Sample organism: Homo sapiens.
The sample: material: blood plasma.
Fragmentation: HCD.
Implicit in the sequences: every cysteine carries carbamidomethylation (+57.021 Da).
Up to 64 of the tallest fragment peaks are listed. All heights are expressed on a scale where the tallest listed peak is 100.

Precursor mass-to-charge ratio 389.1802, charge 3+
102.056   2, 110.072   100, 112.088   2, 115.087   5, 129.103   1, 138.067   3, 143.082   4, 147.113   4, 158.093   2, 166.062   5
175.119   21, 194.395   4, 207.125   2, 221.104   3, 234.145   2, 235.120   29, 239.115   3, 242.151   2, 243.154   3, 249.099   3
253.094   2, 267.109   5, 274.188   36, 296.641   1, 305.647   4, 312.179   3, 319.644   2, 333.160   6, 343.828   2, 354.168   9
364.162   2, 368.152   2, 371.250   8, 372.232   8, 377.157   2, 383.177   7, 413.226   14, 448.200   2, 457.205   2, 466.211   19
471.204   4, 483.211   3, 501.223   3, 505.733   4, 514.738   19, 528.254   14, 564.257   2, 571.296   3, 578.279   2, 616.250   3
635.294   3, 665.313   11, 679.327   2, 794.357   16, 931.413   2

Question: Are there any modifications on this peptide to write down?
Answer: None to report.

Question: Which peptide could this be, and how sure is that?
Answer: HPHEHDTHR - 0.99

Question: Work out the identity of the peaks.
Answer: imm(E) 102.056 | imm(H) 110.072 | imm(R-NH3) 112.088 | y1-NH3 158.093 | y1 175.119 | a2 207.125 | int(TH-H2O) 221.104 | b2 235.120 | int(TH) 239.115 | int(HE-H2O) 249.099 | int(HD) 253.094 | int(HE) 267.109 | y2 312.179 | b5^2+ 319.644 | y5^2+ 333.160 | b3-H2O 354.168 | int(PHE) 364.162 | b6-H2O^2+ 368.152 | b6^2+ 377.157 | parent-H2O^3+ 383.177 | y3 413.226 | y7-H2O^2+ 457.205 | y7^2+ 466.211 | b4-H2O 483.211 | b4 501.223 | y8-H2O^2+ 505.733 | y8^2+ 514.738 | y4 528.254 | int(PHEHD) 616.250 | y5 665.313 | y6 794.357 | y7 931.413

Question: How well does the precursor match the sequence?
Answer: The expected m/z is 389.1797, making the error +1.3 ppm.

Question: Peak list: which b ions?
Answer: b2, b4, b5 and b6.

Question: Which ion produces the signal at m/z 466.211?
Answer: What appears at m/z 466.211 is y7^2+, namely the last 7 residues (HEHDTHR), charge 2+.

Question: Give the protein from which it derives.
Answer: Histidine-rich glycoprotein (HRG, P04196), residues 370 to 378.